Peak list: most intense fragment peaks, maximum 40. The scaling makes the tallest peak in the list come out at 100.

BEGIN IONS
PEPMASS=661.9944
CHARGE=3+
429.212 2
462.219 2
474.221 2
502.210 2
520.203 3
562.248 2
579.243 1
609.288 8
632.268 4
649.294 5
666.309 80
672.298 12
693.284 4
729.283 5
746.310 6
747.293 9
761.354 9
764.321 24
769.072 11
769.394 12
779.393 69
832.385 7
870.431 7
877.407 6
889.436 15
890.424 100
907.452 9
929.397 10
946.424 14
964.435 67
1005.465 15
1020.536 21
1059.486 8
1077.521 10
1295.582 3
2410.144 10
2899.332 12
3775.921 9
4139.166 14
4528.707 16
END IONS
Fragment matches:
| m/z | ion |
|---|---|
| 462.22 | y_4 |
| 609.29 | y_5 +F |
| 666.31 | y_6 +G |
| 779.39 | y_7 +I |
| 907.45 | y_8 +Q |
| 1020.54 | y_9 +I |
| 964.44 | b_9 |
| 1077.52 | b_10 +I |
| 889.44 | y_8-18 |
| 890.42 | y_8-17 |
| 946.42 | b_9-18 |
Peptide candidates:
  TVDKDGYNAIQIGFEDAK - 0.90
Mods: none
Formula: C87H134N22O31
Precursor error: +1.4 ppm
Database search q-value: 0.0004
Taxon: Clostridioides difficile
Neutral mass: 1982.961 Da

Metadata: This sample is of Clostridioides difficile 630 origin. Recorded for this sample: strain: 630; method: 15N metabolic labelling; ZIC-HILIC fractionation; nanoLC FT-ICR MS/MS. Cleaved with trypsin.